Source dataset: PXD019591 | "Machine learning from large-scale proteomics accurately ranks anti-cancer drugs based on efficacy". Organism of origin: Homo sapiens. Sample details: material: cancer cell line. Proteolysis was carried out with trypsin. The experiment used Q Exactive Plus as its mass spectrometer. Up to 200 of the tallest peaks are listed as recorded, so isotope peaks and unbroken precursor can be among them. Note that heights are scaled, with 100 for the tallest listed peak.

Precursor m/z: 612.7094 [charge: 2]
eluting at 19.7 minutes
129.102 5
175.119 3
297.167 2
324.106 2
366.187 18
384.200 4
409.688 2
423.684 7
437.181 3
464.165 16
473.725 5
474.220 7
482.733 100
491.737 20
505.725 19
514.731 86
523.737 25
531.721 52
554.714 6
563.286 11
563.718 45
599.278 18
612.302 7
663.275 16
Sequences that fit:
1) RS[Phospho]AS[Phospho]PERM[Oxidation]D, probability 0.99
PTMs: phosphorylation on S2, phosphorylation on S4 and oxidation on M8
Mass error: -0.1 ppm
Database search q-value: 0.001
Species: Homo sapiens
Neutral mass: 1223.404 Da
Residues the ladder does not order: R1-S2, A3-S4, P5-E6, R7-D9
Peak identities: 437.181 (y3), 663.275 (y5), 324.106 (b2), 599.278 (y5-64), 297.167 (b3-98), 464.165 (b4-98), 423.684 (b7-98^2), 563.718 (parent-98^2)